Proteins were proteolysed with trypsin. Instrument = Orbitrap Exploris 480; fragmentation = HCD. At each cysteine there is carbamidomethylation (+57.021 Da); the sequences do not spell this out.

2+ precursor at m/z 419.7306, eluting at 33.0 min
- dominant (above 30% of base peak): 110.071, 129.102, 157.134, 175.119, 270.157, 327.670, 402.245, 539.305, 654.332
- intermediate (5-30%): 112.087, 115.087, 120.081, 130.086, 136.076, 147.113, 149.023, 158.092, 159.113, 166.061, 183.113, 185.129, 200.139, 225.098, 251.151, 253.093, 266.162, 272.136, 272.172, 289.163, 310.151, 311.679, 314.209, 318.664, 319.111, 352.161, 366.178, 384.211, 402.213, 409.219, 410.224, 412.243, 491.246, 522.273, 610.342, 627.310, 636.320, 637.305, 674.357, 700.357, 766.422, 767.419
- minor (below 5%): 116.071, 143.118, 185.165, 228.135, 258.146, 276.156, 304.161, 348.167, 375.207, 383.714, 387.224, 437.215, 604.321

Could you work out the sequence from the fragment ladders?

At charge 2+, a precursor m/z of 419.7306 gives a neutral mass of 837.447 Da.

In the y series, reading runs from the C-terminus and begins at water plus a proton (19.018):
y1 175.119: +156.101 = R
y2 289.163: +114.044 = N
y3 402.245: +113.082 = L/I
y4 539.305: +137.060 = H
y5 654.332: +115.027 = D
y6 767.419: +113.087 = L/I
Between the last y ion and the whole peptide (MH+): 71.03 = A

Beginning at a proton (1.007), read the b ions from the N-terminus:
b2 185.129: +184.122 = a gap (could be A + L/I, in either order)
b4 437.215: +252.086 = a gap (could be D + H, in either order)
Taking water and the last b ion from MH+ leaves 383.23 = residues left unassigned

Calculated mass 837.446 Da; matched peptide AIDHLNR. The ladders do not distinguish L from I.

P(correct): 99%
Fragment ions: 110.07 is imm. H, 112.09 is imm. R-NH3, 157.13 is a2, 158.09 is y1-NH3, 175.12 is y1, 185.13 is b2, 200.14 is int. LN-CO, 225.10 is int. DH-CO, 228.14 is int. LN, 251.15 is int. HL, 253.09 is int. DH, 270.16 is y4^2, 272.14 is y2-NH3, 289.16 is y2, 318.66 is y5-H2O^2, 327.67 is y5^2, 366.18 is int. IDH, 375.21 is y6-H2O^2, 384.21 is y6^2, 402.25 is y3, 409.22 is a4, 437.22 is b4, 522.27 is y4-NH3, 539.31 is y4, 636.32 is y5-H2O, 637.31 is y5-NH3, 654.33 is y5, 767.42 is y6